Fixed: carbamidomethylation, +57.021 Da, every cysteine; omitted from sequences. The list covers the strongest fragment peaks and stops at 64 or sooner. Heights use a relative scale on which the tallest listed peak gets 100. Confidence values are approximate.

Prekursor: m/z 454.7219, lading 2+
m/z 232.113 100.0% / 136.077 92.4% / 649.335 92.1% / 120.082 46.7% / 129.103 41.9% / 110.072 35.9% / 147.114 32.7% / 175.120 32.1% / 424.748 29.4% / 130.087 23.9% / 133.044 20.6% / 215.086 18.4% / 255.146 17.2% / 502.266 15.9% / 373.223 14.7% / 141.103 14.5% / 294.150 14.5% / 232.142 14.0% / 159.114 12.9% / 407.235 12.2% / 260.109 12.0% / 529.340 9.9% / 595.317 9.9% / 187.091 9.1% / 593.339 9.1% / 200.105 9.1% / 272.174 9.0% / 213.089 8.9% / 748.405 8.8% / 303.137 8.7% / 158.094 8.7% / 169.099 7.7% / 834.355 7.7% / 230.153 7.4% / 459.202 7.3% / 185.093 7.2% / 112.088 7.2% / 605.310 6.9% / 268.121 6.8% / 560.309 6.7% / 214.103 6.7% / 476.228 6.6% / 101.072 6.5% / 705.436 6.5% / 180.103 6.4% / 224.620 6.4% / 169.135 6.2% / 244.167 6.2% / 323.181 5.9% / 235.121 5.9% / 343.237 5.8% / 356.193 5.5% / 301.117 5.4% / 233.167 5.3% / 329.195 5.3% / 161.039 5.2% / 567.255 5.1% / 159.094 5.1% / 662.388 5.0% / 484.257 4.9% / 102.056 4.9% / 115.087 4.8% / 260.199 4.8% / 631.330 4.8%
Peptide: CVFETPR
Confidence: 99%
Close rivals: none close
Modified residues: only the fixed ones
Elemental formula: C39H61N11O12S
Monoisotopic mass: 907.4222 Da
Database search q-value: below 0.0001
Order taken from the database: none
Explained peaks: {"a2": 232.113, "y5": 649.335, "immonium F": 120.082, "y1": 175.120, "a1": 133.044, "y2-17": 255.146, "y4": 502.266, "y3": 373.223, "b2": 260.109, "y2": 272.174, "y6": 748.405, "y1-17": 158.094, "immonium R-17": 112.088, "y3-17": 356.193, "y4-18": 484.257, "immonium E": 102.056, "y5-18": 631.330}

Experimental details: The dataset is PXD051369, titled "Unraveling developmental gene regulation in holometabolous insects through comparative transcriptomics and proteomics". The sample was taken from Bombyx mori. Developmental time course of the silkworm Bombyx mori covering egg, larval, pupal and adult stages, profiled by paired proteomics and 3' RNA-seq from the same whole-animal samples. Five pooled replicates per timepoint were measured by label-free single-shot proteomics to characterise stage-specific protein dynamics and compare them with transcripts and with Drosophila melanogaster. Sample details: material: whole animal; time: egg, freshly laid (white); stage: egg. Proteolysis: trypsin. MS/MS on Orbitrap Exploris 480, fragmentation by HCD.